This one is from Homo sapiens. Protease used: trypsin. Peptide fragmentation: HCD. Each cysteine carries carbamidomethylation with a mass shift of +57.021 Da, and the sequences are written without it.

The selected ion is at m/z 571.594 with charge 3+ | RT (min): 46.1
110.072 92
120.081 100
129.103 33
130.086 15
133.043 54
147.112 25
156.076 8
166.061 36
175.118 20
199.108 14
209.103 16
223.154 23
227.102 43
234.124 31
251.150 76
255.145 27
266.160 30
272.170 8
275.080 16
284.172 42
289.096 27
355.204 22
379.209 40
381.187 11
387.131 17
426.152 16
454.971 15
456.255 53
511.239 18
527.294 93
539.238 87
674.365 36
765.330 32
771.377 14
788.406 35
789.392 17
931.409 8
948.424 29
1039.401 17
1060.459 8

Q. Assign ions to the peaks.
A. [(147.112, "y1+"), (284.172, "y2+"), (355.204, "y3+"), (456.255, "y4+"), (527.294, "y5+"), (674.365, "y6+"), (788.406, "y7+"), (948.424, "y8+"), (251.150, "b2+"), (379.209, "b3+"), (539.238, "b4+"), (765.330, "b6+"), (1039.401, "b8+"), (129.103, "y1-H2O+"), (130.086, "y1-NH3+"), (266.160, "y2-H2O+"), (255.145, "y5-H2O++"), (771.377, "y7-NH3+"), (931.409, "y8-NH3+"), (1060.459, "y9-NH3+"), (223.154, "a2+"), (199.108, "internal-PE-CO"), (209.103, "internal-AH"), (227.102, "internal-PE"), (275.080, "internal-CN"), (289.096, "internal-QC"), (381.187, "internal-ATAH"), (387.131, "internal-CPE"), (426.152, "internal-HQC"), (110.072, "imm. H"), (120.081, "imm. F"), (133.043, "imm. C(cam)")]

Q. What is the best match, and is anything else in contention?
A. IHQCPECNFATAHK
Reliability: very high

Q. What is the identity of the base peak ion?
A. The peak at m/z 120.081 belongs to imm. F, i.e. the immonium ion of phenylalanine.

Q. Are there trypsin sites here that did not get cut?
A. There are none.

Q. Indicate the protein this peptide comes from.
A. Zinc finger protein 142 (ZNF142, P52746), residues 400 to 413.

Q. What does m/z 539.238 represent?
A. The ion at m/z 539.238 is b4+, corresponding to the first 4 residues (IHQC), charge 1+.